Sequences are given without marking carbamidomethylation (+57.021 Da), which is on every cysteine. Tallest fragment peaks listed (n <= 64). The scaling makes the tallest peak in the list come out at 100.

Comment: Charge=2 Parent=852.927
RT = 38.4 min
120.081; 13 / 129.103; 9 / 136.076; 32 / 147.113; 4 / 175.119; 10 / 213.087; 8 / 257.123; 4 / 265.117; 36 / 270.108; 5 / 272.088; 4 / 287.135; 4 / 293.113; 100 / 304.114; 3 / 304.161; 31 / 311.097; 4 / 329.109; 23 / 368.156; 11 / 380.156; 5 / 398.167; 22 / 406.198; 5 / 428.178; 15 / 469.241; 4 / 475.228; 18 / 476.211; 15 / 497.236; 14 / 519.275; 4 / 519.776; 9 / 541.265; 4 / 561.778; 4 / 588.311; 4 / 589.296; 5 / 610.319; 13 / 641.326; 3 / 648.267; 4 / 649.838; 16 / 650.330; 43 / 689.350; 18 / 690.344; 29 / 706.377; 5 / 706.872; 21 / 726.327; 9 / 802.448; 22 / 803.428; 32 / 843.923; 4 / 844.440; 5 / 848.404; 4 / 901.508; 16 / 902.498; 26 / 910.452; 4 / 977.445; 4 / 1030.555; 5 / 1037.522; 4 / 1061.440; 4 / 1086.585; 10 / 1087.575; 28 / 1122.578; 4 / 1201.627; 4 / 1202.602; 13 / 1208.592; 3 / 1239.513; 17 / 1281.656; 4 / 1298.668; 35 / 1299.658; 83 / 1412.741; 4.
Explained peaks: y1 +R 175.12, y2 +E 304.16, y4 +GN[Deamidated] 476.21, y5 +I 589.30, y6 +T 690.34, y7 +I 803.43, y8 +V 902.50, y9 +Q 1030.56, y10 +G 1087.58, y11 +D 1202.60, y12 +P 1299.66, y12(2+) 650.33, y13 +L 1412.74, y13(2+) 706.87, b2 +YE 293.11, b3 +L 406.20, y2-NH3 287.14, y12-H2O 1281.66, y12-H2O(2+) 641.33, a2 265.12, precursor-H2O(2+) 843.92, int(PD) 213.09, int(PDG) 270.11, int(PDGQ) 398.17, int(PDGQV) 497.24, int(PDGQVI) 610.32, immonium Y 136.08
Best hit: YELPDGQVITIGN[Deamidated]ER (98%)
Modified residues: deamidation on N13 | Chemical formula: C74H117N19O27 | Theoretical neutral mass: 1703.8366 Da | Neutral mass: 1703.839 Da | Residues the ladder does not order: Y1-E2, G12-N13

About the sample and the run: Sampled organism(s): Homo sapiens. Experimental condition: run type: fraction series; strain: Hep3B; material: cells; health: hepatocellular carcinoma; method: Q Exactive, data-dependent LC-MS/MS; fraction: fraction 2. Fragmentation = HCD.